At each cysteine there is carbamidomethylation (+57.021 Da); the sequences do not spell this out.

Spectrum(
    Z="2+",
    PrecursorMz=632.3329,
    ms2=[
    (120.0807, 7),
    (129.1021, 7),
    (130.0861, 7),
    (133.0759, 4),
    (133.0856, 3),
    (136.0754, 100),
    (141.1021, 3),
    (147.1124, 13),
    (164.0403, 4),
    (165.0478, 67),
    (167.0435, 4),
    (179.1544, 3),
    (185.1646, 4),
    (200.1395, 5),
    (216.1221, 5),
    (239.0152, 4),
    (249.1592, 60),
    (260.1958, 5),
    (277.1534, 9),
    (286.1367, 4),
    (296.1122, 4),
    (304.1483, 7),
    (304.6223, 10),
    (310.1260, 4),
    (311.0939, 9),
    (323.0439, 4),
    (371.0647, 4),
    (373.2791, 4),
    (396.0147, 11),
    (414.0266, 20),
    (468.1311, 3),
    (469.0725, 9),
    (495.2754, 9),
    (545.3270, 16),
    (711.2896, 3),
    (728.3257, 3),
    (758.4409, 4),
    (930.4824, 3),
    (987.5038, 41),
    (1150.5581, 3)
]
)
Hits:
#1 LYGGNDVGDLIK, probability 0.98
PTMs: none; Formula: C56H90N14O19; Theoretical neutral mass: 1262.6507 Da; Precursor mass error: +0.5 ppm; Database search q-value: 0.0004; Neutral mass: 1262.651 Da; Residues whose order the peaks leave open: G4-V7, G8-D9
Identified fragments: y1-H2O = 129.1021, y1-NH3 = 130.0861, Y immonium = 136.0754, y1 = 147.1124, a2 = 249.1592, y2 = 260.1958, b2 = 277.1534, int(GDL) = 286.1367, y3 = 373.2791, y5 = 545.3270, y9 = 930.4824, y10 = 987.5038, y11 = 1150.5581

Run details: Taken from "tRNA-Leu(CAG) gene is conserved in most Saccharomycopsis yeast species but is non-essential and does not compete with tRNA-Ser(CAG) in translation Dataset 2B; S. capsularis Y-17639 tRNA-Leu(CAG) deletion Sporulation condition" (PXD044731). The biological material was derived from Saccharomycopsis capsularis. The sample: strain: NRRL Y-17639; genotype: tRNA-Leu(CAG) deletion; material: cells; treatment: sporulation condition; medium: YM agar; time: 24 days at 25 °C. Digestion: trypsin. Instrument | Q Exactive. These are deconvoluted peaks, so an ion of higher charge, the precursor included, can appear at its 1+ m/z.